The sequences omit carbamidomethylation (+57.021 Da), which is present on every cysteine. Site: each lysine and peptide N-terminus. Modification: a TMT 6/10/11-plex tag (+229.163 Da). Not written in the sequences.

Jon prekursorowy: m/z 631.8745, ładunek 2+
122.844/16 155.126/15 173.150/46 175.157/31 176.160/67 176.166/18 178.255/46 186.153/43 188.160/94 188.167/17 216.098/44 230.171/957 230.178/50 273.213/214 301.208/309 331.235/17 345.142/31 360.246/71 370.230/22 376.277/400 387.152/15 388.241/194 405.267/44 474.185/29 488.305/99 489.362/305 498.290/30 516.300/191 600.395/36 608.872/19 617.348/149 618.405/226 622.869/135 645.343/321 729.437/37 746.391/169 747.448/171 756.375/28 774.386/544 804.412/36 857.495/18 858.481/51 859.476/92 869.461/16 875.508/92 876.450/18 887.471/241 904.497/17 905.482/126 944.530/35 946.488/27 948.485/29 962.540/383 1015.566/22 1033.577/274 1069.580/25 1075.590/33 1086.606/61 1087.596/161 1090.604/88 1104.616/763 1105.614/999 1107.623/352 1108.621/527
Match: ASQEELK [99%]
Elemental formula: C49[13C]8H97N11[15N]2O18 | Calculated mass: 1261.7284 Da | Precursor error: +4.8 ppm | Explained intensity: 58% | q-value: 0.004 | Protein match: Ribonuclease J (rnj, B8FQY7) | Position in protein: 367-373 | Measured neutral mass: 1261.734 Da
Matched peaks:
230.171  whole tag
774.386  b(5)
376.277  y(1)
962.540  y(6)
645.343  b(4)
301.208  b(1)
489.362  y(2)
887.471  b(6)
618.405  y(3)
273.213  a(1)
388.241  b(2)
516.300  b(3)
747.448  y(4)
746.391  a(5)
617.348  a(4)
622.869  precursor-H2O 2+
488.305  a(3)
859.476  a(6)
875.508  y(5)
360.246  a(2)
858.481  y(5)-NH3
216.098  SQ internal
729.437  y(4)-H2O
600.395  y(3)-H2O
944.530  y(6)-H2O
345.142  SQE internal
498.290  b(3)-H2O
474.185  SQEE internal
756.375  b(5)-H2O
370.230  b(2)-H2O
857.495  y(5)-H2O
869.461  b(6)-H2O
387.152  QEE internal

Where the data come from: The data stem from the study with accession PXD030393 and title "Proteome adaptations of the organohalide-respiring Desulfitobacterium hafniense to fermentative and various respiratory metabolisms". The sample derives from Desulfitobacterium hafniense DCB-2. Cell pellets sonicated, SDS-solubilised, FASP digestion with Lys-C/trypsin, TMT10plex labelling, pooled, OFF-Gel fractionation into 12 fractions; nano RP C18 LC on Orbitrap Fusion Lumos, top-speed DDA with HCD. Experimental condition: strain: DCB-2; material: cells; extract: OFF-Gel peptide fraction; fraction: 02. Proteins were digested with trypsin. Instrument = Orbitrap Fusion Lumos; fragmentation = HCD.